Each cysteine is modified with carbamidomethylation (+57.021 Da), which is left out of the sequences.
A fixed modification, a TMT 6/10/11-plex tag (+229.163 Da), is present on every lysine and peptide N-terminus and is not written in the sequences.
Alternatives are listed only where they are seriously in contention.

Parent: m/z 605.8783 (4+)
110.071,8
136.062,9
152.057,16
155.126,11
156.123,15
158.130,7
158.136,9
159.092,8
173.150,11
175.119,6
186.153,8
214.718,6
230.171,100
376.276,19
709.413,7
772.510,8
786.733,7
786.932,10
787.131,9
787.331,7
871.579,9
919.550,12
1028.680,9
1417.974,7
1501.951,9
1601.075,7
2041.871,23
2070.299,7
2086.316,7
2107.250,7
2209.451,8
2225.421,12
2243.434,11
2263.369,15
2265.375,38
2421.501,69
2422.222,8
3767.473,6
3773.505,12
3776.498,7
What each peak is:
| m/z | ion |
|---|---|
| 376.28 | y1 +K |
| 709.41 | y4 +TMT |
| 919.55 | y6 +PL |
| 772.51 | b3 +NKA |
| 871.58 | b4 +V |
| 1501.95 | b7 +LCK |
| 230.17 | intact tag |
Best candidate: NKAVLCKPLTMTK, 90%
Monoisotopic mass: 2419.4830 Da
Precursor error: +0.4 ppm
Explained intensity: 29%
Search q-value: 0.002
Protein match: Zinc finger MYM-type protein 2 (ZMYM2, Q9UBW7)
Observed mass: 2419.484 Da
Order taken from the database: N1-A3, L5-K7, P8-L9, T10-T12

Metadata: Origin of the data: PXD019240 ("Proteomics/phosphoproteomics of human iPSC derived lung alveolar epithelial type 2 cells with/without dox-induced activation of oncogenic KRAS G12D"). Species: Homo sapiens. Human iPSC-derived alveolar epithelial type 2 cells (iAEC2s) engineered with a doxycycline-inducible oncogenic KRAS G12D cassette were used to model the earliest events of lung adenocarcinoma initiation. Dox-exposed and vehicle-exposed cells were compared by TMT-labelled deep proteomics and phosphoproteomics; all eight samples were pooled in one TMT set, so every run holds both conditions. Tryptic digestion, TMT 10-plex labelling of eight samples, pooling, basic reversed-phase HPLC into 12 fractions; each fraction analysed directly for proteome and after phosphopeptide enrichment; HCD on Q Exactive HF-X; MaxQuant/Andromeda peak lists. Conditions of this sample: strain: iPSC line with NKX2-1 GFP and SFTPC tdTomato reporters; material: iPSC-derived alveolar epithelial type 2 cells; genotype: doxycycline-inducible KRAS G12D in AAVS1; extract: phosphopeptide enrichment; tmt mix: doxycycline vs vehicle. Protease for the digest: trypsin. Measurements were performed with Q Exactive HF-X as the instrument. Peaks come from MaxQuant's processed lists, in which most multiply charged fragments are given as 1+.